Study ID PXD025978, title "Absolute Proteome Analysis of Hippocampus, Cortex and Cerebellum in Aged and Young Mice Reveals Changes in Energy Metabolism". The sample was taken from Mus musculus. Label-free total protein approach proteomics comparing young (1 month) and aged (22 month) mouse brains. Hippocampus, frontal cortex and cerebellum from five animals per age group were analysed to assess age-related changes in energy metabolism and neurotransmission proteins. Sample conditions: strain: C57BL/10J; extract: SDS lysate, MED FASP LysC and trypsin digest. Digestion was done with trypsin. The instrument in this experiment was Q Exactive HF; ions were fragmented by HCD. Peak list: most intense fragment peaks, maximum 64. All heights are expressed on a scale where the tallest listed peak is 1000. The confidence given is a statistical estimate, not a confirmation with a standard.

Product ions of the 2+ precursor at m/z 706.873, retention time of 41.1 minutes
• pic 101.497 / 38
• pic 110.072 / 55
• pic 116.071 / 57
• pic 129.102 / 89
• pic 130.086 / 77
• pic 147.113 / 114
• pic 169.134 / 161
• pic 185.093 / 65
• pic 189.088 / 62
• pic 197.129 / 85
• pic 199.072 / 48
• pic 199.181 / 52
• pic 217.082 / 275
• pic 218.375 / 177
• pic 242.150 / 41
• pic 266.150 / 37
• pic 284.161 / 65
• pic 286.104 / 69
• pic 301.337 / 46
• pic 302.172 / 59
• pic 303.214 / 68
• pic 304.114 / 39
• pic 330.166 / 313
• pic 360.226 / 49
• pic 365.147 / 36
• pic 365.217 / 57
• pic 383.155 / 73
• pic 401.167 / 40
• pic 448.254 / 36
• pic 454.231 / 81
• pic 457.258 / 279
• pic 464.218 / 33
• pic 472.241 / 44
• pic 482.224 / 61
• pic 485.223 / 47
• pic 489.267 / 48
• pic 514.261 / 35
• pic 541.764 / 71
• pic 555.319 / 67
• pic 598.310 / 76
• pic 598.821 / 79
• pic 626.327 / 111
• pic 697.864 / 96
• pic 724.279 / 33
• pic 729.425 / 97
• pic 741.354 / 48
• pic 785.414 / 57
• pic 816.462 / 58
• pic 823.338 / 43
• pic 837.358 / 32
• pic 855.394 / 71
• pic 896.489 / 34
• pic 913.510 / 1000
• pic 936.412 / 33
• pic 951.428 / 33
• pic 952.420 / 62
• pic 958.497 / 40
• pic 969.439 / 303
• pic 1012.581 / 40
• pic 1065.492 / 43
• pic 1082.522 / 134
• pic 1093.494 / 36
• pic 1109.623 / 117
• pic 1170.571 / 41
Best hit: ESSPVPSPTLDRK, probability 99%
Modifications: none | Theoretical neutral mass: 1411.7307 Da | Intensity explained: 62% | Protein: Spectrin beta chain, non-erythrocytic 1 (Sptbn1, Q62261) | Species: Mus musculus | Order not shown by the fragments: E1-S2, P8-D11
Assignments: 129.102 (y_1-H2O); 130.086 (y_1-NH3); 147.113 (y_1); 169.134 (internal-PV-CO); 185.093 (internal-SP); 189.088 (a_2); 197.129 (internal-PV); 199.072 (b_2-H2O); 217.082 (b_2); 266.150 (internal-SPV-H2O); 284.161 (internal-SPV); 286.104 (b_3-H2O); 303.214 (y_2); 304.114 (b_3); 330.166 (internal-TLD); 365.217 (y_6 2+); 383.155 (b_4-H2O); 401.167 (b_4); 448.254 (y_8-H2O 2+); 457.258 (y_8 2+); 482.224 (b_5-H2O); 555.319 (y_10 2+); 697.864 (precursor-H2O 2+); 729.425 (y_6); 816.462 (y_7); 896.489 (y_8-NH3); 913.510 (y_8); 1012.581 (y_9); 1109.623 (y_10)